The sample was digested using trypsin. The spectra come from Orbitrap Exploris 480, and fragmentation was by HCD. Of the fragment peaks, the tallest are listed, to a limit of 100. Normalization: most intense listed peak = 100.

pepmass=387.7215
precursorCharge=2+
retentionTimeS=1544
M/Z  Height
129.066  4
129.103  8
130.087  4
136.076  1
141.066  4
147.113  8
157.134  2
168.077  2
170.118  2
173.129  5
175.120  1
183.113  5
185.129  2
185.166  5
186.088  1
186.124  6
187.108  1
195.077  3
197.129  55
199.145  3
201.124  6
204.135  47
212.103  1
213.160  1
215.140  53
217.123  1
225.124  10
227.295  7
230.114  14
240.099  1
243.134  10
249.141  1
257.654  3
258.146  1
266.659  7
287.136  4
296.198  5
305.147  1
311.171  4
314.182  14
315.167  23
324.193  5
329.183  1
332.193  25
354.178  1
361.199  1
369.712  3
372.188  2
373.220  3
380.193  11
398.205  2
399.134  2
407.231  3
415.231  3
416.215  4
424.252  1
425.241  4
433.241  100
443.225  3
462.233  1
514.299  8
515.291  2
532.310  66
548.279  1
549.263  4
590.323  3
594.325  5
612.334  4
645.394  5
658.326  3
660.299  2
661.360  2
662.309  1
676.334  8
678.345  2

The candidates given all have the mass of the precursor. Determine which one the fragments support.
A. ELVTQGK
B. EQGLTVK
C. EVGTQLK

The answer is A. Matched b and y ion counts: 9 for A, 2 for B and 2 for C.

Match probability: 99%
Interpreted peaks:
- 129.103: y1-H2O
- 130.087: y1-NH3
- 147.113: y1
- 173.129: int. VT-CO
- 183.113: int. VT-H2O
- 185.166: int. LV-CO
- 186.088: int. QG
- 186.124: y2-H2O
- 187.108: y2-NH3
- 201.124: int. VT
- 204.135: y2
- 212.103: int. TQ-H2O
- 213.160: int. LV
- 215.140: a2
- 217.123: y4 2+
- 225.124: b2-H2O
- 230.114: int. TQ
- 243.134: b2
- 257.654: y5-H2O 2+
- 258.146: y5-NH3 2+
- 266.659: y5 2+
- 287.136: int. TQG
- 311.171: int. VTQ-H2O
- 314.182: y3-H2O
- 315.167: y3-NH3
- 324.193: b3-H2O
- 329.183: int. VTQ
- 332.193: y3
- 415.231: y4-H2O
- 416.215: y4-NH3
- 425.241: b4-H2O
- 433.241: y4
- 514.299: y5-H2O
- 532.310: y5
- 645.394: y6